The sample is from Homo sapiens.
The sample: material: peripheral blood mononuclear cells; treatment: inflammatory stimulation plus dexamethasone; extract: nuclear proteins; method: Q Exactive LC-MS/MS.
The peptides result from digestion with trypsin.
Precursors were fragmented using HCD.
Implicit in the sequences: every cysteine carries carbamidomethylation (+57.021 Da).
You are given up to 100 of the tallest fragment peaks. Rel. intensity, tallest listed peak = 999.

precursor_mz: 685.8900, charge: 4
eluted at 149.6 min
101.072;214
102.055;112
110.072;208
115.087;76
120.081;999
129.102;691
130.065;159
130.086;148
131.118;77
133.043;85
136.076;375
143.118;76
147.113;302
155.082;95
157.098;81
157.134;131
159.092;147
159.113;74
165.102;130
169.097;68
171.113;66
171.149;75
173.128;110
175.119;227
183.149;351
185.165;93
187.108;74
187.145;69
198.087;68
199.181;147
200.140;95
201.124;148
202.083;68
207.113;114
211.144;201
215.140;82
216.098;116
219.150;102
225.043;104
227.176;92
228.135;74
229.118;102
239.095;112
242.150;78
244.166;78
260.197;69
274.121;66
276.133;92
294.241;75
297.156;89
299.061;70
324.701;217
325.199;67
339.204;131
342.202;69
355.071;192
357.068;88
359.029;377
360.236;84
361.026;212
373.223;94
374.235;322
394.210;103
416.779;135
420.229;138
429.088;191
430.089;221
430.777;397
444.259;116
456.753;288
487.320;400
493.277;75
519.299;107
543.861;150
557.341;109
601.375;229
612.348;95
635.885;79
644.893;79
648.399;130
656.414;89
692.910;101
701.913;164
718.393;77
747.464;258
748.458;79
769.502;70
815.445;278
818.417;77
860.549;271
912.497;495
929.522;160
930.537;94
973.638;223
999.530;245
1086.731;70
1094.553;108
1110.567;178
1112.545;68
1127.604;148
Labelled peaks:
y_1 +K	147.113
y_2 +L	260.197
y_3 +C	420.229
y_4 +V	519.299
y_6 +AQ	718.393
y_7 +P	815.445
y_8 +P	912.497
y_8^2+	456.753
y_9 +S	999.530
b_5	648.399
b_5^2+	324.701
b_6 +V	747.464
b_6^2+	374.235
b_7 +I	860.549
b_7^2+	430.777
b_8 +L	973.638
b_8^2+	487.320
b_9^2+ +L	543.861
b_10^2+ +D	601.375
b_11^2+ +S	644.893
b_12^2+ +N	701.913
y_1-18	129.102
y_1-17	130.086
y_10-17	1110.567
y_15-18^2+	818.417
b_11-18^2+	635.885
b_12-18^2+	692.910
PAQ internal	297.156
PLQ internal	339.204
LLD internal	342.202
PPAQ internal	394.210
PPAQV internal	493.277
immonium Q	101.072
immonium H	110.072
immonium C(cam)	133.043
Hits:
1. LRHLQVILLDSNPLQSPPAQVCLK isolated at M+1 (prob. 0.90)
Elemental formula: C122H207N35O34S | Calculated monoisotopic mass: 2738.5265 Da | Bonds covered: 16 of 23 | Organism: Homo sapiens